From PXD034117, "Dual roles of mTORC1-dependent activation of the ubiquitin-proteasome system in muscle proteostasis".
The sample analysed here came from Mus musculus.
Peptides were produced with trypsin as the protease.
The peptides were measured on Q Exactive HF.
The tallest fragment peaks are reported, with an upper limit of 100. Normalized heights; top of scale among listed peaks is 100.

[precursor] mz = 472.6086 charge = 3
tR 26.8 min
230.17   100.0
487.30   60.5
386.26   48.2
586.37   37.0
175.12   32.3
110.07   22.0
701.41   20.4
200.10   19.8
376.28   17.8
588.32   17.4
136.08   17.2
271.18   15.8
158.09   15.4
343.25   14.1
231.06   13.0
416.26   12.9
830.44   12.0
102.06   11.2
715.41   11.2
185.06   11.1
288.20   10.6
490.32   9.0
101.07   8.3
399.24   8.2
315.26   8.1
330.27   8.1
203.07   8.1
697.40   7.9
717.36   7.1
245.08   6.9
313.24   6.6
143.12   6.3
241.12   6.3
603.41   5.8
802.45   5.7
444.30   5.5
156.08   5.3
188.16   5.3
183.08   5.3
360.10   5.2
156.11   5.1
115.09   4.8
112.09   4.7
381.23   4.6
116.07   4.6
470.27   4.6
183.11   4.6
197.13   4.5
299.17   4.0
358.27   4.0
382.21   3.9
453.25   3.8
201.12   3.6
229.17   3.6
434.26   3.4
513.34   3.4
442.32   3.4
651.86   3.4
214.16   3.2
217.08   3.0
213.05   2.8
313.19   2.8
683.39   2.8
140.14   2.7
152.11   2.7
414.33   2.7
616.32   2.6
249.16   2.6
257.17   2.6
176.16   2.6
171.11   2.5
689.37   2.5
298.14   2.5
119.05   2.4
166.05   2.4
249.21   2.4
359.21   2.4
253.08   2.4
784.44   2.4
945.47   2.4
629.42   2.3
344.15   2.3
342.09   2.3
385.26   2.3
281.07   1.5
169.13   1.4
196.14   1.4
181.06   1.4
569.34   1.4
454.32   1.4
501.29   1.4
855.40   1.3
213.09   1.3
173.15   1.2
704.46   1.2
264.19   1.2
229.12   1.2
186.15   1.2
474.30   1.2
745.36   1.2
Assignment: LK(+229.16)DDEVAQLR
Assignment confidence: confident, 99%
PTMs: a TMT 6/10/11-plex tag on K2 | Calculated mass: 1414.7983 Da | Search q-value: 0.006 | Order not shown by the fragments: none
Fragment ions: 175.12 (y1), 288.20 (y2), 416.26 (y3), 487.30 (y4), 715.41 (y6), 945.47 (y8), 651.86 (y9^2+), 701.41 (b4), 830.44 (b5), 158.09 (y1-NH3), 271.18 (y2-NH3), 399.24 (y3-NH3), 470.27 (y4-NH3), 697.40 (y6-H2O), 454.32 (b2-NH3), 683.39 (b4-H2O), 802.45 (a5), 299.17 (internal VAQ), 313.19 (internal AQL), 342.09 (internal DDE-H2O), 344.15 (internal DEV), 360.10 (internal DDE), 588.32 (internal K(+229.16)DD), 717.36 (internal K(+229.16)DDE), 101.07 (Q immonium), 102.06 (E immonium), 112.09 (R-NH3 immonium), 230.17 (tag ion)